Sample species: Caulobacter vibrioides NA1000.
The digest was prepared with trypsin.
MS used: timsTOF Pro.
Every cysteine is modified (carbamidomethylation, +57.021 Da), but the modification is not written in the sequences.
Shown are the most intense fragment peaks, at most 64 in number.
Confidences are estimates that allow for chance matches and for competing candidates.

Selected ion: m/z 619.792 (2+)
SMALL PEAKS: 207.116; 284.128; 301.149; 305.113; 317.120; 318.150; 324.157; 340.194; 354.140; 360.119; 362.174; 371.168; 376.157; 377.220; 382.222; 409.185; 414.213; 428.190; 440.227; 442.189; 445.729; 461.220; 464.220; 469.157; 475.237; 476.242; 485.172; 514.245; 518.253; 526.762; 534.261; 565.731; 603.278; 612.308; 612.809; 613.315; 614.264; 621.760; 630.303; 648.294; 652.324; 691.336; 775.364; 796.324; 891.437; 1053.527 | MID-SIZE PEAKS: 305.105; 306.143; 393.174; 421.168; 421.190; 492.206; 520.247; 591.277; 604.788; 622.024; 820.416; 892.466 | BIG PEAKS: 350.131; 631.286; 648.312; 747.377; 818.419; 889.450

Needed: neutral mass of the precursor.
1237.569 Da; that is (m/z − 1.00728) times 2.

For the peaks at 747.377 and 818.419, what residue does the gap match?
Observed difference: 71.042. Matching residue: alanine (A). Residue mass: 71.037.

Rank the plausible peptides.
DAYAAVQGNAMK - 99%

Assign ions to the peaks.
520.247 is y5, 648.312 is y6, 747.377 is y7, 818.419 is y8, 889.450 is y9, 526.762 is y10^2, 350.131 is b3, 421.168 is b4, 492.206 is b5, 591.277 is b6, 631.286 is y6-17, 518.253 is y10-17^2, 393.174 is a4, 306.143 is AYA internal, 371.168 is QGNA internal